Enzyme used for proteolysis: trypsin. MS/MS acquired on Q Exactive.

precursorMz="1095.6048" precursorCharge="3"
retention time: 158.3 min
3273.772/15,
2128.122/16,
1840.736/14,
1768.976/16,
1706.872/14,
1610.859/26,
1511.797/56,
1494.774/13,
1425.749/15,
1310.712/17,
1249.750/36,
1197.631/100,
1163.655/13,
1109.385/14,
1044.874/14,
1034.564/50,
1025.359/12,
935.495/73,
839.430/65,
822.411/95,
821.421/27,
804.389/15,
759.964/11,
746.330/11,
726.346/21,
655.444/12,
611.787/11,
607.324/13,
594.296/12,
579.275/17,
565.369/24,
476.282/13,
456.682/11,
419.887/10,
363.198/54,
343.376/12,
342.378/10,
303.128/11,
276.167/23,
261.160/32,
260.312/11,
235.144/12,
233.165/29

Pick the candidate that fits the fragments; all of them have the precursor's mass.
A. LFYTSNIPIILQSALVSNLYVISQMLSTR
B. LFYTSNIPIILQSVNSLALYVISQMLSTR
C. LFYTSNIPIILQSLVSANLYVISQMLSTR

Which one? A, LFYTSNIPIILQSALVSNLYVISQMLSTR.

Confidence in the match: almost certain
Fragment annotation: 1197.63 = y10+, 822.41 = y7+, 935.50 = y8+, 839.43 = b7+, 1511.80 = y13+, 363.20 = y3+, 1034.56 = y9+, 261.16 = b2+, 233.17 = a2+, 821.42 = b7-H2O+, 1610.86 = y14+, 565.37 = int. PIILQ, 276.17 = y2+, 726.35 = b6+, 1310.71 = y11+, 476.28 = y4+, 607.32 = y5+, 1494.77 = y13-NH3+, 594.30 = b5-H2O+, 303.13 = int. TSN